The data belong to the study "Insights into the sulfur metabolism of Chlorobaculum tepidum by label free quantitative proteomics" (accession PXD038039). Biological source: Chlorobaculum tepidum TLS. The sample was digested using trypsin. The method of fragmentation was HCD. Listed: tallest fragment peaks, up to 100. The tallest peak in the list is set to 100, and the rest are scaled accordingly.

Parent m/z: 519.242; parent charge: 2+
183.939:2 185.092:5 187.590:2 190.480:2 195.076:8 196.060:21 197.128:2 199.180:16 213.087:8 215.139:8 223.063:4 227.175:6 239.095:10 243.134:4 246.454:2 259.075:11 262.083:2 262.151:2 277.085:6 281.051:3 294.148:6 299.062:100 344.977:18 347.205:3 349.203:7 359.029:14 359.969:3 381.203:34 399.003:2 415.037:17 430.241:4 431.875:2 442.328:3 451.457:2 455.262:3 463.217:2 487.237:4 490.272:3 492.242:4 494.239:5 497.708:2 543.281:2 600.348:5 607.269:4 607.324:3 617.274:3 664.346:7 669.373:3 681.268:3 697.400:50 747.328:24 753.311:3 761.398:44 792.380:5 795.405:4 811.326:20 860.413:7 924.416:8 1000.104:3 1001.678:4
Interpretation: EM[Oxidation]PGLM[Oxidation]ATR
Probability: 0.99
Elemental formula: C41H72N12O15S2
Monoisotopic mass: 1036.4682 Da
Bonds covered: 5 of 8
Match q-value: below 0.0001
From protein: Adenosylhomocysteinase (ahcY, Q8KEG8)
Position in protein: 31-39
Protein's organism: Chlorobaculum tepidum
Residues whose order the peaks leave open: E1-M2, A7-R9
Fragment matches: 213.09 = b2-CH4SO, 259.08 = b2-H2O, 277.09 = b2, 347.21 = y3, 349.20 = y7-CH4SO(2+), 381.20 = y7(2+), 430.24 = y4-CH4SO, 494.24 = y4, 600.35 = y6-CH4SO, 607.32 = y5, 664.35 = y6, 697.40 = y7-CH4SO, 761.40 = y7